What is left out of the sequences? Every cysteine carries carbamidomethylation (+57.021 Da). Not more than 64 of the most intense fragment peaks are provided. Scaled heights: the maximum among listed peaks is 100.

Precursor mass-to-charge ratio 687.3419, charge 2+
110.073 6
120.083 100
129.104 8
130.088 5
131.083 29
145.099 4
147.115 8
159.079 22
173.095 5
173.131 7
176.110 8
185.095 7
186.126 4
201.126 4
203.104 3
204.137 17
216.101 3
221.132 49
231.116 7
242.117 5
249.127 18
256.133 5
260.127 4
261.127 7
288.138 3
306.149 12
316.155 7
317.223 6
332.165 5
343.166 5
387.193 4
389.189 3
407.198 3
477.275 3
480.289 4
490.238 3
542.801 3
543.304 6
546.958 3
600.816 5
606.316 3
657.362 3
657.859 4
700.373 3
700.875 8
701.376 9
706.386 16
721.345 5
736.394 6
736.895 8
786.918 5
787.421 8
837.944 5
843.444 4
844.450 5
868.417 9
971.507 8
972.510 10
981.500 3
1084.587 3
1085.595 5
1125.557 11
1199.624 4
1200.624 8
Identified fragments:
120.083  imm(F)
129.104  y1-H2O
130.088  y1-NH3
147.115  y1
173.131  int(SL-CO)
201.126  int(SL)
221.132  a2
231.116  b2-H2O
249.127  b2
288.138  b3-H2O
306.149  b3
477.275  y4
606.316  y5
721.345  y6
868.417  y7
981.500  y8
1125.557  y10
Best hit: TFGSLFDETQTK
Match confidence: high, 99%
Chemical formula: C61H92N14O22; Calculated mass: 1372.6511 Da; Precursor mass error: +13.2 ppm; Matched intensity: 45%; Source protein: Glyceraldehyde-3-phosphate dehydrogenase (gap, A0A2R7ZY66); Organism: Carnobacterium divergens; Cleavage: one end was not made by the enzyme; Order not shown by the fragments: T1-F2, T9-T11

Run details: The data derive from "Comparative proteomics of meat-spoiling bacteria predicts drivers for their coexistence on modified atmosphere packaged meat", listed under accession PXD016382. Experimental condition: material: bacterial cells; medium: meat simulation medium; time: exponential growth phase. The protein sample was treated with trypsin for digestion. The peptide ions were fragmented by HCD; the mass spectrometer was Q Exactive HF-X.